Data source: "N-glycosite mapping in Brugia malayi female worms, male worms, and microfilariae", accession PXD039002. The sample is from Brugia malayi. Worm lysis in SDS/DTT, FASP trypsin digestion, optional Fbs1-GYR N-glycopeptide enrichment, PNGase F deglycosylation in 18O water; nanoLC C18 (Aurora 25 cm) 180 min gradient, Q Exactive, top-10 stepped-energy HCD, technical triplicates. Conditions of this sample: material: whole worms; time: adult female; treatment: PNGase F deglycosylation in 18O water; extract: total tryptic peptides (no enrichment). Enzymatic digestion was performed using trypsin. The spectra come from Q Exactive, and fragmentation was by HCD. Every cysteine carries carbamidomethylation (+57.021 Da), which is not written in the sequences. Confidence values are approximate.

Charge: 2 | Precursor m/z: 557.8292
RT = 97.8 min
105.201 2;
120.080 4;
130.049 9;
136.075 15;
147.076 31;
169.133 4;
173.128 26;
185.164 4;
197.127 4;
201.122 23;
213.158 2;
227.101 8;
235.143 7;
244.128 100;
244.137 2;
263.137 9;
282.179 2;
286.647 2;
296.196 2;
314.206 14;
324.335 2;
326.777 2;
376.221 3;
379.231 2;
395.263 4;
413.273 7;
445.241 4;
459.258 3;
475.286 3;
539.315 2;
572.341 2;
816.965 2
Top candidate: SIIVYVPVPQ - high
Modifications: none | Molecular formula: C54H87N11O14 | Monoisotopic mass: 1113.6434 Da | Protein match: 40S ribosomal protein S7 (bma-rps-7, A0A0J9Y8F8) | Location: 61-70 | Taxon: Brugia malayi | Observed mass: 1113.644 Da
Labelled peaks: 130.049 is y1-NH3, 136.075 is Y immonium, 147.076 is y1, 169.133 is VP-CO internal, 173.128 is a2, 185.164 is IV-CO internal, 197.127 is VP internal, 201.122 is b2, 213.158 is IV internal, 227.101 is y2-NH3, 235.143 is VY-CO internal, 244.128 is y2, 263.137 is VY internal, 296.196 is b3-H2O, 314.206 is b3, 376.221 is IVY internal, 395.263 is b4-H2O, 413.273 is b4, 459.258 is VYVP internal, 475.286 is IVYV internal, 539.315 is y5